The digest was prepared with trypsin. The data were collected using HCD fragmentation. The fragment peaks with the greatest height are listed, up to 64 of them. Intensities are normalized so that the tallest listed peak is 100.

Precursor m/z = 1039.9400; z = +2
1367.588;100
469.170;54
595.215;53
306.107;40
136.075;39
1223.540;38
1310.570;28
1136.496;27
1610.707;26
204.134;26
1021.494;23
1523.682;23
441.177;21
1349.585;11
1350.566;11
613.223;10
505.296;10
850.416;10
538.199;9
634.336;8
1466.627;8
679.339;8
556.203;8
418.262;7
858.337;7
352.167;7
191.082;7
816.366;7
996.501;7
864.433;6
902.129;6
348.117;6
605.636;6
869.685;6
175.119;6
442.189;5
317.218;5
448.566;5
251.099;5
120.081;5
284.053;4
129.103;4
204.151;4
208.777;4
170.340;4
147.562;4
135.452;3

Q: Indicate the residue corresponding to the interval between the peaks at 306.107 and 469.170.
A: The gap amounts to 163.063; the matching residue is tyrosine (Y) at residue mass 163.063.

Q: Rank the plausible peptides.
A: [Carbamyl]-FDYSGVGSSDGNSEESTLGK - confident

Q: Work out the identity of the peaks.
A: 120.081 immonium F | 129.103 y1-H2O+ | 136.075 immonium Y | 191.082 b1+ | 204.134 y2+ | 251.099 internal YS | 306.107 b2+ | 317.218 y3+ | 418.262 y4+ | 441.177 a3+ | 469.170 b3+ | 505.296 y5+ | 538.199 b4-H2O+ | 556.203 b4+ | 595.215 b5-H2O+ | 613.223 b5+ | 634.336 y6+ | 850.416 y8+ | 1021.494 y10+ | 1136.496 y11+ | 1223.540 y12+ | 1310.570 y13+ | 1349.585 y14-H2O+ | 1350.566 y14-NH3+ | 1367.588 y14+ | 1523.682 y16+ | 1610.707 y17+

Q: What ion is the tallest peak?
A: m/z: 1367.588 | Ion: y14+ | Description: the last 14 residues (GSSDGNSEESTLGK), charge 1+

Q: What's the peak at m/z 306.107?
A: The annotation at m/z 306.107 is b2+, which stands for the first 2 residues (FD), charge 1+.

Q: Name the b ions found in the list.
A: b1, b2, b3, b4 and b5.